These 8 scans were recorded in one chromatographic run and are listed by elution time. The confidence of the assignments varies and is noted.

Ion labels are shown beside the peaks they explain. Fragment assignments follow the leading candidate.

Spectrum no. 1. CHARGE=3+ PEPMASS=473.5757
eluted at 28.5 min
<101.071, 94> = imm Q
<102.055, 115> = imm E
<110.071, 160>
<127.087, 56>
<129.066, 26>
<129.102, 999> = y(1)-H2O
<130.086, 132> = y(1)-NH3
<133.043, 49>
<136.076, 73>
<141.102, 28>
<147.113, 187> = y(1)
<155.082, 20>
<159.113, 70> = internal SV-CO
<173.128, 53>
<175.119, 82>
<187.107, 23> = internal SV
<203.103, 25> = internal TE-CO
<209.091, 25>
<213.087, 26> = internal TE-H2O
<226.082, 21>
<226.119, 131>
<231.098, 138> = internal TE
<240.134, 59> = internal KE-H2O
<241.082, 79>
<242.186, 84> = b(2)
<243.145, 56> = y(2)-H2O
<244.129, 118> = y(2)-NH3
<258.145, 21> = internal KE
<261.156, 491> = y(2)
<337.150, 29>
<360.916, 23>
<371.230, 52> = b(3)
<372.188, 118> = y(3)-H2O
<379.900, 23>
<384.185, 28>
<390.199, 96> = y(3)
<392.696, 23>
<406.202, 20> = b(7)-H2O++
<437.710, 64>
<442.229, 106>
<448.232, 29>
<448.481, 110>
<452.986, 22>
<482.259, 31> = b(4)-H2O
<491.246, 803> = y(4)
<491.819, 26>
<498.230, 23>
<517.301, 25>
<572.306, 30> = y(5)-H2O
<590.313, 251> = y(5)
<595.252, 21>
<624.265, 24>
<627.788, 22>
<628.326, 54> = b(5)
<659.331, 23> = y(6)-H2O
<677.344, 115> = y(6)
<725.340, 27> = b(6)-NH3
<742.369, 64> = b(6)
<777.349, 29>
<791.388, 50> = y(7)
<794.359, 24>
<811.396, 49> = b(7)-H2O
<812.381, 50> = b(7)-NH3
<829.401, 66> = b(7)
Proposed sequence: LKEEQNSVTENK, 99%
Modified residues: none
Theoretical neutral mass: 1417.7049 Da
Order not shown by the fragments: L1-K2, E4-Q5

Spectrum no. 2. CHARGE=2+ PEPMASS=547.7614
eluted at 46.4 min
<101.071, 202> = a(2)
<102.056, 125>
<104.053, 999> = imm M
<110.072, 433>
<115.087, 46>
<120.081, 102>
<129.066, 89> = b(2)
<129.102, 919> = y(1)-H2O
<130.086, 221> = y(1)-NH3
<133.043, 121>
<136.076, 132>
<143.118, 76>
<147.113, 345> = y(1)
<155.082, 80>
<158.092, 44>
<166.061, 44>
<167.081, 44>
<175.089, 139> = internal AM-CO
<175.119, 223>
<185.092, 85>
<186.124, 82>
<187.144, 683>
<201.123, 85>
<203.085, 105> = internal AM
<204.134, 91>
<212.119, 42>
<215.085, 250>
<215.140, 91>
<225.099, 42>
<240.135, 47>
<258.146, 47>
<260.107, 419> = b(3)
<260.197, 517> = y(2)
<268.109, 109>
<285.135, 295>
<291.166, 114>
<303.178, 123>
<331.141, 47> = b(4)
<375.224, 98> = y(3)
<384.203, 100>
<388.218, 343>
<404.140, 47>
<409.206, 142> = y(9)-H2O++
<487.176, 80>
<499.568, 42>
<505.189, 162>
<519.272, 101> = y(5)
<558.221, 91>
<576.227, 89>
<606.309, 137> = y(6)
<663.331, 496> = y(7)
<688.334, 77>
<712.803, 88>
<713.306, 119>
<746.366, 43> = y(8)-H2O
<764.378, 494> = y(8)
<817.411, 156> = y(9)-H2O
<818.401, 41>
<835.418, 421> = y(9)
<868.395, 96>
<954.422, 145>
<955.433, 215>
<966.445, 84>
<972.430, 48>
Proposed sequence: GAMATGSGSN[Deamidated]LK, 99%
Modified residues: deamidation on N10
Theoretical neutral mass: 1093.5074 Da
Order not shown by the fragments: G1-A2, G8-S9

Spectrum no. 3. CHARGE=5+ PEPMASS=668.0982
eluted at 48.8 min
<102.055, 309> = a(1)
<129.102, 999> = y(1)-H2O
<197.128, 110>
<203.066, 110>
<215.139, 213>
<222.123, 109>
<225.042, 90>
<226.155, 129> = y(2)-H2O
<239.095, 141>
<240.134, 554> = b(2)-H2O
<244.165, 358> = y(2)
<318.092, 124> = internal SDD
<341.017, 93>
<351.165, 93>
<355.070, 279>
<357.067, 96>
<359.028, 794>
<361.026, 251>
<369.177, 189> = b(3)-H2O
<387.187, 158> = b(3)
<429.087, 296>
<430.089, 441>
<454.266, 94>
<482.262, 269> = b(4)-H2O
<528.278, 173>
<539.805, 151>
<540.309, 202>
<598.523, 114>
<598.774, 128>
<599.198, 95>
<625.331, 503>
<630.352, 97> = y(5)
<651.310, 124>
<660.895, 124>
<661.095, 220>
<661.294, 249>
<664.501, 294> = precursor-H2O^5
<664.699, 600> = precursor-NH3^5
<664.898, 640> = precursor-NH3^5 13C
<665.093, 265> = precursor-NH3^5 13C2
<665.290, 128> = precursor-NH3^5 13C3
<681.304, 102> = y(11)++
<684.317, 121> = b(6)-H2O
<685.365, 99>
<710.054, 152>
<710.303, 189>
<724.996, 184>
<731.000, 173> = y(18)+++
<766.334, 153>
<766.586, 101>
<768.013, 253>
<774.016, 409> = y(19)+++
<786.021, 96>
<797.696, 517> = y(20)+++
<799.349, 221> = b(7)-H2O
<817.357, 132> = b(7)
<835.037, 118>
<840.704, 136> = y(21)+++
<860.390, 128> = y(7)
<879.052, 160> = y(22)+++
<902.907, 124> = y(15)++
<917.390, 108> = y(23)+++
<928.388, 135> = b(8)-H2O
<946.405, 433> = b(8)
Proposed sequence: EKEISDDEAEEEKGEKEEEDKDDEEKPK, 90%
Modified residues: none
Theoretical neutral mass: 3335.4536 Da
Order not shown by the fragments: E1-E3, I4-S5, E11-K13, G14-E17, E18-K21, E24-K26, P27-K28

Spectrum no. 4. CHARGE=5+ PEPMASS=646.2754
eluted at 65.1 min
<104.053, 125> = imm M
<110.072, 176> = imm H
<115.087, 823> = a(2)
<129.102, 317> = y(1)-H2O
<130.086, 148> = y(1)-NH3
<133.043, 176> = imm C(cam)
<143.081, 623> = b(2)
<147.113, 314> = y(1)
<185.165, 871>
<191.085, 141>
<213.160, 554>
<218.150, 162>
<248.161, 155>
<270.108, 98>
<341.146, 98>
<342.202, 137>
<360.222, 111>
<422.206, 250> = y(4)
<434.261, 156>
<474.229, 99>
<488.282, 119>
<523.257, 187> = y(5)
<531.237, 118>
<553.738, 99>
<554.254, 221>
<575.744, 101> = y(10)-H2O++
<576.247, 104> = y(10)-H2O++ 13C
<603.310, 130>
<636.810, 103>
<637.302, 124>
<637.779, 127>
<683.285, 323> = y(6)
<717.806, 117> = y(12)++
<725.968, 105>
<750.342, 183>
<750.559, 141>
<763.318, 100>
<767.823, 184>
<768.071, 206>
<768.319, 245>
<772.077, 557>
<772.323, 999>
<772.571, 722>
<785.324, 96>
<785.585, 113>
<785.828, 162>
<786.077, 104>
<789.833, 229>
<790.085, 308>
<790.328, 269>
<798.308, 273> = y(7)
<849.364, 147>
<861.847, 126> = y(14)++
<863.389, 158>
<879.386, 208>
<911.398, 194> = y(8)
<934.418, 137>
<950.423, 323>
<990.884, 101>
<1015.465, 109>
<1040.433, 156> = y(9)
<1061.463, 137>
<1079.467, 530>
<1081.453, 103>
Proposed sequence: AASMSNRSDKAEEQC[Carbamidomethyl]QEHQELDC[Carbamidomethyl]TSGMK, 90%
Modified residues: carbamidomethylation on C15 and carbamidomethylation on C23
Theoretical neutral mass: 3226.3384 Da
Order not shown by the fragments: S3-Q14, C15-Q16, E17-Q19, S25-M27

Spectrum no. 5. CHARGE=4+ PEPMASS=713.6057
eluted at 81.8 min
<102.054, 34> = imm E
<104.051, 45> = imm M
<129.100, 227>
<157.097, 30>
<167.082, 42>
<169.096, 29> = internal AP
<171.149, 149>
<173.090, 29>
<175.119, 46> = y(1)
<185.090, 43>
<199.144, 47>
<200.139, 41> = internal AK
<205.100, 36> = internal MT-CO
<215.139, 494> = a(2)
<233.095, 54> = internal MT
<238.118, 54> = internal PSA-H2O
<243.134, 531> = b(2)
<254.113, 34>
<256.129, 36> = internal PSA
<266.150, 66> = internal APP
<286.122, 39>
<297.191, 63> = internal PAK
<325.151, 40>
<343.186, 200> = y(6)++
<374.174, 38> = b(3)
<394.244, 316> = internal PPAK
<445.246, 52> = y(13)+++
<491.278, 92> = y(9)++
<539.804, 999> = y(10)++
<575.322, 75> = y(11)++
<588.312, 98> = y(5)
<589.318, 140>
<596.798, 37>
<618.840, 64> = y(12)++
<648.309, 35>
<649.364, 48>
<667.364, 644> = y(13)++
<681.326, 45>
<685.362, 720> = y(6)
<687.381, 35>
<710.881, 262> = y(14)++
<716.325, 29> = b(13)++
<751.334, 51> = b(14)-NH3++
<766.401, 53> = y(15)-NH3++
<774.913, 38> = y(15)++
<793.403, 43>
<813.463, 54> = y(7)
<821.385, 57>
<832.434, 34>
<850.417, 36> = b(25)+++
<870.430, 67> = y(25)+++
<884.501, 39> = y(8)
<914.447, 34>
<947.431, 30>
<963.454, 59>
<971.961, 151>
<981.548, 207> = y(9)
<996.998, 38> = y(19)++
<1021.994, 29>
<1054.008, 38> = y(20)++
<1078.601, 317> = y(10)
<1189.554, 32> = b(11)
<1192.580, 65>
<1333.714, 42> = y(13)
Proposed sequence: LEMTAAKNTN[Deamidated]NNQSPSAPPAKPPSTQR, 35% or LEMTAAKNTNN[Deamidated]NQSPSAPPAKPPSTQR, 35% or LEMTAAKNTNNN[Deamidated]QSPSAPPAKPPSTQR, 15% or LEMTAAKN[Deamidated]TNNNQSPSAPPAKPPSTQR, 15%
Same sequence; the site is what is uncertain.

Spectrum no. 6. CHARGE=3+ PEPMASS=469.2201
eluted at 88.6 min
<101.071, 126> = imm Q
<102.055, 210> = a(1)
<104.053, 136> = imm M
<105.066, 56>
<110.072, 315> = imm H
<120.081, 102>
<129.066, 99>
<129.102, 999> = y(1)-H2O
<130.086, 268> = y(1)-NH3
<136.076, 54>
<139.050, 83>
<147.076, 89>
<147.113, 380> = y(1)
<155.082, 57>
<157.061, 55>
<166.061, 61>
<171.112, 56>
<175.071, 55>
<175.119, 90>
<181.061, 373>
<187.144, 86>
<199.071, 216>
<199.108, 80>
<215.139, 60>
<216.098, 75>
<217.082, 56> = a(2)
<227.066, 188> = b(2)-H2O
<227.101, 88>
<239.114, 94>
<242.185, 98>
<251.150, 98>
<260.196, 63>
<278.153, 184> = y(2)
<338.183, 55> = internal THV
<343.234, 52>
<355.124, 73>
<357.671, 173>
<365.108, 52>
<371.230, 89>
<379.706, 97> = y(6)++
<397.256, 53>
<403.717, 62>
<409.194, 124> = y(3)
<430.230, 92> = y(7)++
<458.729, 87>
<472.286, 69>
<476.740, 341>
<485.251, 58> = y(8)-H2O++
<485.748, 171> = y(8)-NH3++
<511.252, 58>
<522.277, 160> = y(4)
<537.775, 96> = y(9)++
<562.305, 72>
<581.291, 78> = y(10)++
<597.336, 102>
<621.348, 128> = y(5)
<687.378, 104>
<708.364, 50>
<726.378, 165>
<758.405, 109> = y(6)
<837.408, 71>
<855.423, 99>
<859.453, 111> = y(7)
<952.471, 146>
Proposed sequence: EDSSQTHVLMMK, 99%
Modified residues: none
Theoretical neutral mass: 1404.6377 Da
Order not shown by the fragments: E1-D2, S4-Q5
Probably mixed in: IKLTPEEEAHLK, charge 3, m/z 469.93; its peaks: 242.19 b(2); 260.20 y(2); 397.26 y(3); 597.34 y(5); 726.38 y(6); 855.42 y(7); 952.47 y(8)

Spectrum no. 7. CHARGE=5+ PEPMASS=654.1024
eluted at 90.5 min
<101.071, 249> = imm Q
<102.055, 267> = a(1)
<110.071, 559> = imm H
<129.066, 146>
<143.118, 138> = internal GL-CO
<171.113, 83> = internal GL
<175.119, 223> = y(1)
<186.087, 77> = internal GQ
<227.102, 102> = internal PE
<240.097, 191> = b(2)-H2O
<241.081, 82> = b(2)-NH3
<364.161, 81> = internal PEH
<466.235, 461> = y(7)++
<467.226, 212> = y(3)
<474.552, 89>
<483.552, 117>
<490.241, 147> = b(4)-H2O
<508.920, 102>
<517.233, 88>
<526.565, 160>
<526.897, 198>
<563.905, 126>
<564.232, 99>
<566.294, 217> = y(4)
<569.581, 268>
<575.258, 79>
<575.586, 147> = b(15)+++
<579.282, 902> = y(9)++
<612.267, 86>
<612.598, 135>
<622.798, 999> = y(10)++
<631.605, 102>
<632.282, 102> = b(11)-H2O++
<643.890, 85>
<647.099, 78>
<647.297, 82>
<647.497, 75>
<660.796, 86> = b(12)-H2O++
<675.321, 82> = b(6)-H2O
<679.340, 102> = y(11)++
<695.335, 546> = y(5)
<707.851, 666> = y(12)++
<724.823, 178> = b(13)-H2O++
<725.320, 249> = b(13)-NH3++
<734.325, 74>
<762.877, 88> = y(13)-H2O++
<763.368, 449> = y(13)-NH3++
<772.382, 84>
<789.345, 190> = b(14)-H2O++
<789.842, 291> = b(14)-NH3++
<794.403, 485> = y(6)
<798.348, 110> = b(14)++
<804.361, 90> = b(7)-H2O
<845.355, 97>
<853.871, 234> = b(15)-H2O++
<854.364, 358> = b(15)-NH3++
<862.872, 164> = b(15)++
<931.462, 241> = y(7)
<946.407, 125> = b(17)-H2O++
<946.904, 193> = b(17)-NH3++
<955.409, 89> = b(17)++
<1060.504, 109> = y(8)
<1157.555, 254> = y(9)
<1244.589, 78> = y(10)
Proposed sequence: Q[Deamidated]QLHGQEQGHHGQEEQGLSPEHVEVYER, 60% or QQ[Deamidated]LHGQEQGHHGQEEQGLSPEHVEVYER, 15% or QQLHGQ[Deamidated]EQGHHGQEEQGLSPEHVEVYER, 5%
Same sequence; the site is what is uncertain.

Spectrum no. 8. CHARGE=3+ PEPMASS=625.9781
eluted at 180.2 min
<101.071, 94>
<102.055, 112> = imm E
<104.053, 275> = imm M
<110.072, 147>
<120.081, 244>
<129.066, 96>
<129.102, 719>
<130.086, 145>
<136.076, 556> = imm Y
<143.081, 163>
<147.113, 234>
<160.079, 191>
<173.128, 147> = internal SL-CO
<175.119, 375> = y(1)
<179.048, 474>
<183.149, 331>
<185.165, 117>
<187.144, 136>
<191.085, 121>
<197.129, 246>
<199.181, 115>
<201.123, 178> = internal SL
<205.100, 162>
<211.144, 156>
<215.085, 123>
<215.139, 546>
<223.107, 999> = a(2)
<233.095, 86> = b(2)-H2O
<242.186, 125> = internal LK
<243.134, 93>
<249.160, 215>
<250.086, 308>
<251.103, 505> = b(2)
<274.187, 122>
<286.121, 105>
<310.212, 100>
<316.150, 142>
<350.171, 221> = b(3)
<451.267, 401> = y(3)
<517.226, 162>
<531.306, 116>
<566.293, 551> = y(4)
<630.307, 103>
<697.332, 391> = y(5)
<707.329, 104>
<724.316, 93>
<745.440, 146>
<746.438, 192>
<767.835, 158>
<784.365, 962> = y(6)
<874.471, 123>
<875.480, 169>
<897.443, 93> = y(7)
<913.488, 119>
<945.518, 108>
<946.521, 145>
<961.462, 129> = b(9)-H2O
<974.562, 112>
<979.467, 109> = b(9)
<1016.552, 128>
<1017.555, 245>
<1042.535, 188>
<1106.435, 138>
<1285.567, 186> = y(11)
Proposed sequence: SYVLKN[Deamidated]GESLSMDYIR, 99%
Modified residues: deamidation on N6
Theoretical neutral mass: 1874.9084 Da
Order not shown by the fragments: S1-Y2, L4-K5, N6-S9, Y14-I15

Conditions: The sample comes from Homo sapiens. Sample conditions: material: ejaculated spermatozoa. Peptides were generated by digestion with trypsin. Precursor fragmentation: HCD.